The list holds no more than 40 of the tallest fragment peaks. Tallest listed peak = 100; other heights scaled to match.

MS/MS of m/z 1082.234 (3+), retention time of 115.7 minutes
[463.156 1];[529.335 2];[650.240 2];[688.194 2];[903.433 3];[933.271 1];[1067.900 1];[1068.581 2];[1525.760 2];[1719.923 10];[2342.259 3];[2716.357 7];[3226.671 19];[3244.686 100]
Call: [Carbamyl]-RLLTTC[Carbamidomethyl]DIPVPTDVRVATEFSETAPATLK
Confidence: 35%
Fragment annotation: 529.34 is y5+, 1719.92 is y16+, 2342.26 is y22+, 903.43 is b7+, 1525.76 is b13+, 2716.36 is b24+, 3244.69 is precursor+

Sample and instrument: The biological material was derived from Salmonella enterica subsp. enterica serovar Typhimurium str. 14028S. Sample conditions: strain: 14028s (NCTC 12023); genotype: wild type; material: whole cell lysate; treatment: growth temperature 20 °C; medium: LB medium. Proteolysis was carried out with trypsin. The instrument used was Q Exactive.